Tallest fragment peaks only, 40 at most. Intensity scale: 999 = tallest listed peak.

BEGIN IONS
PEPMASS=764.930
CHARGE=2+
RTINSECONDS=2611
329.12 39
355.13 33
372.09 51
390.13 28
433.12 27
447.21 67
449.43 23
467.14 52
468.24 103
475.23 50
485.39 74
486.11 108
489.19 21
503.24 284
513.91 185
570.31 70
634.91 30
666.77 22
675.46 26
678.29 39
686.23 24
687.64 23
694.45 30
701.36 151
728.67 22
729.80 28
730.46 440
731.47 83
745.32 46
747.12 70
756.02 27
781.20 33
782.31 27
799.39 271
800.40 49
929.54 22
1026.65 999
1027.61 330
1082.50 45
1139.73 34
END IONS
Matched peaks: 447.21 -> y2 +AK(+229.16), 730.46 -> y5 +PSV, 929.54 -> y7 +AQ, 1026.65 -> y8 +P, 513.91 -> y8²⁺, 1139.73 -> y9 +I, 570.31 -> y9²⁺, 390.13 -> b4, 503.24 -> b5 +I, 799.39 -> b8 +PAQ, 1082.50 -> b11 +PSV, 372.09 -> b4-H2O, 486.11 -> b5-NH3, 475.23 -> a5, 756.02 -> parent-H2O²⁺, 731.47 -> y5 isotope, 800.40 -> b8 isotope, 1027.61 -> y8 isotope
Top candidate: SSSQIPAQPSVAK(+229.16) (confidence 99%)
Mods: a TMT 6/10/11-plex tag on K13 | Matched intensity: 77% | Cleavages seen: 5 of 12 | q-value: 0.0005 | Protein: Protein PRRC2C (PRRC2C, Q9Y520) | Species: Homo sapiens | Measured neutral mass: 1527.845 Da

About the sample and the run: The biological material was derived from Homo sapiens. Live SH-SY5Y cells treated with probe (5 µM) ± competitor (25 µM) 30 min; lysis, CuAAC click to biotin-azide, MeOH/CHCl3 precipitation, reduction/alkylation, streptavidin enrichment, on-bead trypsin digestion, TMT labelling, fractionation; Orbitrap Fusion Lumos. Conditions of this sample: strain: SH-SY5Y; material: cell lysate; extract: streptavidin enrichment of probe-labelled proteins. The enzyme used for digestion was trypsin. How were the spectra acquired? On Orbitrap Fusion Lumos, using CID. Expect fragment mass errors of up to 0.5 m/z.